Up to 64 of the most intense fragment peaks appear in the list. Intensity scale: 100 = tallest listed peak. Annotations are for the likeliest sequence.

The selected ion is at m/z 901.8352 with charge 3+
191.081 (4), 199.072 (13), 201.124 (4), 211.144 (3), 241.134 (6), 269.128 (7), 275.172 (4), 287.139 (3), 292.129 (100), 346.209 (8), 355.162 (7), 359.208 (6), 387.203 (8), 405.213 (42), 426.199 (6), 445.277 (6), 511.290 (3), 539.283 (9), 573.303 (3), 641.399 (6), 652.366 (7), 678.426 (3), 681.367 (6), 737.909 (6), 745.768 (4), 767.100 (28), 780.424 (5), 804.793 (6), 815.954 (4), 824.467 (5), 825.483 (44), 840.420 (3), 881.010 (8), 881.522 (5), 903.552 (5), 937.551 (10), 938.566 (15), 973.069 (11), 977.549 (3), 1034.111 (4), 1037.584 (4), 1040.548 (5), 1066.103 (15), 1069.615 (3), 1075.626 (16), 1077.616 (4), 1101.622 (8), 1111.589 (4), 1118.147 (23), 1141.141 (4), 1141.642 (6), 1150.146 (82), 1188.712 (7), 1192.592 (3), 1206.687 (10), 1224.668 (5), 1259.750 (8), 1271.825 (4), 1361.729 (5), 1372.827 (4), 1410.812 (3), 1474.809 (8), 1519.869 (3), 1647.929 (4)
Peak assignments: 275.172 y2, 346.209 y3, 445.277 y4, 641.399 y6, 825.483 y8, 938.566 y9, 1075.626 y10, 1188.712 y11, 1259.750 y12, 1372.827 y13, 1519.869 y14, 1647.929 y15, 824.467 y15++, 881.010 y16++, 937.551 y17++, 973.069 y18++, 1037.584 y19++, 1066.103 y20++, 1101.622 y21++, 1150.146 y22++, 767.100 y22+++, 1206.687 y23++, 804.793 y23+++, 292.129 b2, 405.213 b3, 573.303 b5, 815.954 y15-NH3++, 1069.615 y21-CH4SO++, 1118.147 y22-CH4SO++, 1141.141 y22-H2O++, 1141.642 y22-NH3++, 387.203 b3-H2O, 211.144 LP internal, 355.162 PAGE internal, 426.199 PAGEA internal, 539.283 PAGEAL internal
What it could be:
  TW(kyn)LPAGEALLQM(ox)IAIHLPSPVVAQK, probability 90%
PTMs: oxidation to kynurenine on W2 and oxidation on M12
Elemental formula: C124H203N31O34S
Precursor mass error: +0.3 ppm
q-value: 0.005
Source protein: Eukaryotic translation elongation factor 2 (eEF2, P13060)
Residues: 328-352
Protein's organism: Drosophila melanogaster
Neutral mass: 2702.484 Da
Residues the ladder does not order: T1-W2, P18-S19, P20-V21, Q24-K25

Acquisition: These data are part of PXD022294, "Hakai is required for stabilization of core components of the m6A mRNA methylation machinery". The specimen is from Drosophila melanogaster. Conditions of this sample: strain: S2R+; material: cells; genotype: control knockdown (lacZ dsRNA). Proteins were cut into peptides with trypsin. Note that the data were acquired on Q Exactive Plus with HCD fragmentation.